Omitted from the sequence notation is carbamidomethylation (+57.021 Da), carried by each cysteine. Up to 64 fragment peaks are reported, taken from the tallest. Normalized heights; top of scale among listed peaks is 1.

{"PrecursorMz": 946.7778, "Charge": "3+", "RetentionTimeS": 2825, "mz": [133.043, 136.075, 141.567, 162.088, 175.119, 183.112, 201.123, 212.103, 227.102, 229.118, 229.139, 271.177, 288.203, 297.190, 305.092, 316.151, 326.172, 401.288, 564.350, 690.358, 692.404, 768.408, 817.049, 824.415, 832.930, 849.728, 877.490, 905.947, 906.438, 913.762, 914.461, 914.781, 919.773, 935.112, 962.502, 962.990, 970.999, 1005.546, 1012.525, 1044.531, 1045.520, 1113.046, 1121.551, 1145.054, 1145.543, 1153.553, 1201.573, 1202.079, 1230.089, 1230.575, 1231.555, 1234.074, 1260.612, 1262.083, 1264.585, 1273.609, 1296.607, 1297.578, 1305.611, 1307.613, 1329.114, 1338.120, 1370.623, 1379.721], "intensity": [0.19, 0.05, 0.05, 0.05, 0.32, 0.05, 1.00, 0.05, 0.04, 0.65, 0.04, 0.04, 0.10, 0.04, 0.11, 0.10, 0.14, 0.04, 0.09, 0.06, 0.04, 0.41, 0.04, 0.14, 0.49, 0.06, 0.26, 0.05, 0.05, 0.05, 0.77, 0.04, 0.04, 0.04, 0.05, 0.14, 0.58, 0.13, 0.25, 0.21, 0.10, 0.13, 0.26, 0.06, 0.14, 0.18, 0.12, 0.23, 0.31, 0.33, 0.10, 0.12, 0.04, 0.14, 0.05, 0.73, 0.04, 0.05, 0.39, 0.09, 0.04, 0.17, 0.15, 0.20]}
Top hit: VESGCW[Dioxidation]M[Oxidation]LYERPNYQGQQYLLR (confidence 0.90)
Molecular formula: C124H184N34O39S2
Mass error: +7.5 ppm
Cleavages seen: 16 of 21
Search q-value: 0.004
Residues whose order the peaks leave open: V1-E2, G4-C5, P12-Y14, G16-Q17
Annotated peaks:
m/z 133.043: imm C(cam)
m/z 136.075: imm Y
m/z 175.119: y1
m/z 201.123: a2
m/z 212.103: int(PN)
m/z 229.118: b2
m/z 271.177: y2-NH3
m/z 288.203: y2
m/z 305.092: int(SGC)
m/z 316.151: b3
m/z 401.288: y3
m/z 564.350: y4
m/z 690.358: y11^2
m/z 692.404: y5
m/z 768.408: y12^2
m/z 824.415: y13-NH3^2
m/z 832.930: y13^2
m/z 877.490: y7
m/z 905.947: y14-NH3^2
m/z 914.461: y14^2
m/z 970.999: y15^2
m/z 1005.546: y8
m/z 1012.525: y16-CH4SO^2
m/z 1044.531: y16^2
m/z 1121.551: y17-CH4SO^2
m/z 1145.054: y17-NH3^2
m/z 1153.553: y17^2
m/z 1230.089: y19-CH4SO^2
m/z 1262.083: y19^2
m/z 1305.611: y20^2
m/z 1379.721: y11

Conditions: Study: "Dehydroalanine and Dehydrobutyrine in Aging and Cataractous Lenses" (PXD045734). Sampled organism(s): Homo sapiens. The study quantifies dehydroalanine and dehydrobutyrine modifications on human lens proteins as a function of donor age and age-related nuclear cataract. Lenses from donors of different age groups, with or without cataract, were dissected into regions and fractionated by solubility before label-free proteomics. Recorded for this sample: material: lens fiber cells; extract: urea-insoluble fraction; lens region: cortex. Protease for the digest: trypsin. The measurements used Q Exactive as the mass spectrometer and HCD for fragmentation.